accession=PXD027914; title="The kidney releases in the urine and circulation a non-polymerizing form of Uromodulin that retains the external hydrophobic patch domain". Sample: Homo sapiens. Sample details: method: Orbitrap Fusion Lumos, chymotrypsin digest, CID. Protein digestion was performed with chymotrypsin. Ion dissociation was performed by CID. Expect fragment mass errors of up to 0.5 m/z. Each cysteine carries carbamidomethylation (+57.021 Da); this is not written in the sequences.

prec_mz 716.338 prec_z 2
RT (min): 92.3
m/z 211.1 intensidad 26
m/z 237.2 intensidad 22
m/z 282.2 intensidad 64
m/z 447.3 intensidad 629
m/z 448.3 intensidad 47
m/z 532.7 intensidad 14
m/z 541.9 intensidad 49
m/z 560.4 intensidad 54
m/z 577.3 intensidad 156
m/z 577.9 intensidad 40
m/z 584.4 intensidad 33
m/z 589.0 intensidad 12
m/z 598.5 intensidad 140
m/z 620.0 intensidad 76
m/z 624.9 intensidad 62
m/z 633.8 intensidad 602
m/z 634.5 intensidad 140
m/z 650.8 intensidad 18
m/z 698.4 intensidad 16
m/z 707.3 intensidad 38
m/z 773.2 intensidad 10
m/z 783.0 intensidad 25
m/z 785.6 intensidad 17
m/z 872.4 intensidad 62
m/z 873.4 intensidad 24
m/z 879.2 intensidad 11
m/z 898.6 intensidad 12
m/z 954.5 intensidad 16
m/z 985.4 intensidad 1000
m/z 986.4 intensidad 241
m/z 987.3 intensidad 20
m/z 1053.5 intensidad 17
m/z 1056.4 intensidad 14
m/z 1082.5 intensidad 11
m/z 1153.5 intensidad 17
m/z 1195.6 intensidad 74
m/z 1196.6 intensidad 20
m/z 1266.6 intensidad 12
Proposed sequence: SCMVGHEALPLAF
Confidence: 90%
Alternatives: none in contention
Formula: C63H98N16O18S2
Monoisotopic mass: 1430.6686 Da
Matched intensity: 79%
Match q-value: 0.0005
Residues the ladder does not order: S1-A8
Assignments:
y2 237.2
y4 447.3
y4 isotope 448.3
b10(2+) 541.9
y5 560.4
b11(2+) 598.5
b12(2+) 633.8
precursor-18(2+) 707.3
b8 872.4
b8 isotope 873.4
b9 985.4
b9 isotope 986.4
b10 1082.5
b11 1195.6
b11 isotope 1196.6
b12 1266.6